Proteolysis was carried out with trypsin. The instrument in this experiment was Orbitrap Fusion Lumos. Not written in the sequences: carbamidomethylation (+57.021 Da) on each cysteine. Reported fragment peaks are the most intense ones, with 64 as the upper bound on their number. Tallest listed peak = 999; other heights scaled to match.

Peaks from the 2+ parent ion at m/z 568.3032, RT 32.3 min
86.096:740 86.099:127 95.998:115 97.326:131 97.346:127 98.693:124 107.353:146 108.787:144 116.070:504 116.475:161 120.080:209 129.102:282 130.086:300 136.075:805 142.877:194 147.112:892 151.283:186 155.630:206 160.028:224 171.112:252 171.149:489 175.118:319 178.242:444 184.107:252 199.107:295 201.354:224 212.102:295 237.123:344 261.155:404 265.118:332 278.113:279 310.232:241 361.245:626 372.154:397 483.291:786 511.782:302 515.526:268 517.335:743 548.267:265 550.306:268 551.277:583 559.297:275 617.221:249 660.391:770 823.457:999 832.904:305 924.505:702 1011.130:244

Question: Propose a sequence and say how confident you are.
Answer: {"NPTYE(me)GVTLK": 0.90}

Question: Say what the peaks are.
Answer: 86.096 = Imm-L/I | 129.102 = y1-H2O | 130.086 = y1-NH3 | 136.075 = Imm-Y | 147.112 = y1 | 171.112 = internal-PT-CO | 184.107 = a2 | 199.107 = internal-PT | 212.102 = b2 | 237.123 = internal-TY-CO | 265.118 = internal-TY | 361.245 = y3 | 517.335 = y5 | 559.297 = precursor-H2O++ | 660.391 = y6 | 823.457 = y7 | 924.505 = y8

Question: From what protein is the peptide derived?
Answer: Uncharacterized protein (PIOMA14_II_0622, A0A0S3UNT0), residues 446 to 455; the same sequence is also encoded elsewhere (other genes: 7).

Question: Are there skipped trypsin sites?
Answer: Zero missed sites.

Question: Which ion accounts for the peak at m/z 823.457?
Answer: The m/z 823.457 peak is y7, meaning the last 7 residues (YEGVTLK), charge 1+.

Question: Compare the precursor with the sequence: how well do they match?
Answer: The error is -0.2 ppm, given a calculated m/z of 568.3033.